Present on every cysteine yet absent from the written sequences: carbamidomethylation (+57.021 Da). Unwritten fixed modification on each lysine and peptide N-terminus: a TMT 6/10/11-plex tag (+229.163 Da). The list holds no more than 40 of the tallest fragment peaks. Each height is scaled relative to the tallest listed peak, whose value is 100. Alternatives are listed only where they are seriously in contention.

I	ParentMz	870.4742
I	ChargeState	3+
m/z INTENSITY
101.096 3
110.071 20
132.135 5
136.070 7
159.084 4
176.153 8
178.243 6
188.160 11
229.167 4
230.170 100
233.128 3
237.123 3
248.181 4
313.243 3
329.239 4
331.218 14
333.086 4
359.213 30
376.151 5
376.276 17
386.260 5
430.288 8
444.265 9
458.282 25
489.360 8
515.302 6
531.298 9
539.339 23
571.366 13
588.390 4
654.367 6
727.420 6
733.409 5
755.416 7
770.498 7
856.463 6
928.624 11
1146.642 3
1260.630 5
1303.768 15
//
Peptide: EVIKPYDWTYTTDYK
Est. probability: 0.99
Molecular formula: C115[13C]12H188N21[15N]3O34 | Protein's organism: Homo sapiens | Order taken from the database: P5-D7, W8-Y10
Ion assignments: [(230.170, "tag ion"), (331.218, "a1"), (359.213, "b1"), (376.151, "int. PYD"), (376.276, "y1"), (430.288, "a2"), (458.282, "b2"), (539.339, "y2"), (571.366, "b3"), (654.367, "y3"), (733.409, "int. KPYD"), (755.416, "y4"), (856.463, "y5"), (928.624, "b4"), (1303.768, "b7")]

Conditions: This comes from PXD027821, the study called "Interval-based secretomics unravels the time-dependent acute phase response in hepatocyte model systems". The origin of the sample is Homo sapiens. Sample details: material: secretome (cell culture supernatant). The proteins underwent trypsin digestion. Acquisition instrument: Q Exactive.